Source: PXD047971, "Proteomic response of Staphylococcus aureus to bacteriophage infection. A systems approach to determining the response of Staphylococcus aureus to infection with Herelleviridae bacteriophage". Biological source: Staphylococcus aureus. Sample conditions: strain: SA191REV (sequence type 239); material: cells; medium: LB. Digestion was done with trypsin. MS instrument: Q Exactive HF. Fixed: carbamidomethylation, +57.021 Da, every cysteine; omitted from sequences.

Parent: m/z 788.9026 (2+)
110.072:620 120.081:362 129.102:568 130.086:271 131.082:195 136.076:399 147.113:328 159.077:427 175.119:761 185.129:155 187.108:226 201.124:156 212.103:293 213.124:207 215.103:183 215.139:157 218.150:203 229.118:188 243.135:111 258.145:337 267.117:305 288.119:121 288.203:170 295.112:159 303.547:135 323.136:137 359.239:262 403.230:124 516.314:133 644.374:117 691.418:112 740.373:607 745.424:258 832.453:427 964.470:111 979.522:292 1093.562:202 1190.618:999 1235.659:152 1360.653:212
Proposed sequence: SAVEPNFSTQLLDR - 99%
PTMs: none | Intensity explained: 47% | Backbone bonds with an ion: 11 of 13 | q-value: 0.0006 | Protein: Small ribosomal subunit biogenesis GTPase RsgA (rsgA, P67681) | Location: 82-95 | Organism: Staphylococcus aureus | Peptide ends: one end was not made by the enzyme | Order not shown by the fragments: S1-A2, L12-D13
Marked peaks:
175.12: y1
403.23: y3
516.31: y4
644.37: y5
745.42: y6
832.45: y7
979.52: y8
1093.56: y9
1190.62: y10
159.08: b2
258.15: b3
131.08: a2
201.12: int. VE-28
212.10: int. PN
229.12: int. VE
120.08: imm. F